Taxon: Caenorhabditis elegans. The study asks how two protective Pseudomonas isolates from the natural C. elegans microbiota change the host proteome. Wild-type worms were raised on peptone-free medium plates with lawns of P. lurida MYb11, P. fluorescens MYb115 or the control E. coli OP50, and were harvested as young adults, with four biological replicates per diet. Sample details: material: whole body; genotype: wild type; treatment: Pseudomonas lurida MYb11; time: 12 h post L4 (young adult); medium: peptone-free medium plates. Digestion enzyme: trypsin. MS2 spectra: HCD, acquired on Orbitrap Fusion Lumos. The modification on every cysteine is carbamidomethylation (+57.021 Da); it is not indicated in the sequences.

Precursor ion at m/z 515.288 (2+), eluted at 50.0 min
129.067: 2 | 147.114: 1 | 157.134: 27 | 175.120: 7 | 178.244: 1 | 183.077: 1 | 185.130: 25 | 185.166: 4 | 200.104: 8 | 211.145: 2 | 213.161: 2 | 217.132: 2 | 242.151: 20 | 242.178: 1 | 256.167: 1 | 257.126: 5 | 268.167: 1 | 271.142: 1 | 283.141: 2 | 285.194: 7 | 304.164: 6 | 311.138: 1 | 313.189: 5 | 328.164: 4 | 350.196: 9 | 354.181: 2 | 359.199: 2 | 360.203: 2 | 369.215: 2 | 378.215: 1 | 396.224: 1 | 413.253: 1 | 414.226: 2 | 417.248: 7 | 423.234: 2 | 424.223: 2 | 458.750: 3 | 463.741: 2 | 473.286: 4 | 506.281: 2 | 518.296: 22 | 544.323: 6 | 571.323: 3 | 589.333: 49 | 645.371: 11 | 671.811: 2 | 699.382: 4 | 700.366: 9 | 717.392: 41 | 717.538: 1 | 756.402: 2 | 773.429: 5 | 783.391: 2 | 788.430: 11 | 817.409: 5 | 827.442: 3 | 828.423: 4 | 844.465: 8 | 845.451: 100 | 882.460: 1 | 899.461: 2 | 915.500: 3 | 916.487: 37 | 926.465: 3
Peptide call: LAGAQATIER, almost certain, 99%
Formula: C43H76N14O15 | Calculated mass: 1028.5615 Da | Explained intensity: 83% | Organism: Caenorhabditis elegans | Observed mass: 1028.561 Da | Order not fixed by the main ion series: none
Annotation: 845.451 y8 | 589.333 y5 | 717.392 y6 | 916.487 y9 | 157.134 a2 | 185.130 b2 | 518.296 y4 | 242.151 b3 | 788.430 y7 | 350.196 y6-18(2+) | 700.366 y6-17 | 200.104 internal AQ | 175.120 y1 | 417.248 y3 | 285.194 a4 | 304.164 y2 | 257.126 internal GAQ | 313.189 b4 | 828.423 y8-17 | 328.164 internal AGAQ | 699.382 y6-18 | 827.442 y8-18 | 458.750 y9(2+) | 571.323 y5-18 | 129.067 internal AG | 899.461 y9-17 | 359.199 y6(2+) | 414.226 y8-18(2+) | 506.281 precursor-18(2+) | 423.234 y8(2+) | 424.223 b5-17 | 271.142 internal AQA